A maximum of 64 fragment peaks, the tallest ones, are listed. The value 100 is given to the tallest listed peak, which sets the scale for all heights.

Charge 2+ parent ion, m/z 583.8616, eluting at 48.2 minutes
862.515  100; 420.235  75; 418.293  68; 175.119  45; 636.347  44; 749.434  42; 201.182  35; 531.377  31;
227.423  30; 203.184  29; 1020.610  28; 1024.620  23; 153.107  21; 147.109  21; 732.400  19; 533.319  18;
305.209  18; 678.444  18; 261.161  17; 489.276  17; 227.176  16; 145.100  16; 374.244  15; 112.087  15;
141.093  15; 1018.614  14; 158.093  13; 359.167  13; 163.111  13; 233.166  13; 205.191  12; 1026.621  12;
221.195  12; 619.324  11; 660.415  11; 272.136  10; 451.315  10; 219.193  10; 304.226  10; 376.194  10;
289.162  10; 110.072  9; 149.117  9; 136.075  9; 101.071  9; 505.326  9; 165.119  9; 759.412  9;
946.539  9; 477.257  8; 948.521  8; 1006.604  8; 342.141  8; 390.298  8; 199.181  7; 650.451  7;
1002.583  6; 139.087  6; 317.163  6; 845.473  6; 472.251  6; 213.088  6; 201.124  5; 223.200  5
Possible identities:
  [iTRAQ8plex]-LLFLSNR (40%)
  [iTRAQ8plex]-IIFLSNR (40%)
  [iTRAQ8plex]-LIFLSNR (15%)
The I/L forms fit the peaks equally well.
Neutral mass: 1165.709 Da
Marked peaks for the leading candidate:
175.119 y1
289.162 y2
376.194 y3
489.276 y4
636.347 y5
749.434 y6
418.293 b1
531.377 b2
678.444 b3
158.093 y1-NH3
272.136 y2-NH3
359.167 y3-NH3
472.251 y4-NH3
619.324 y5-NH3
732.400 y6-NH3
390.298 a1
650.451 a3
374.244 internal LFL
112.087 R-NH3 immonium

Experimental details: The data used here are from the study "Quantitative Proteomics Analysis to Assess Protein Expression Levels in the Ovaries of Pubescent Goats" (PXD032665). Biological source: Capra hircus. Sample conditions: strain: Anhui white goat; material: ovary; itraq mix: prepubertal and pubertal ovaries. Proteolytic enzyme: trypsin. Spectra were acquired on Q Exactive HF.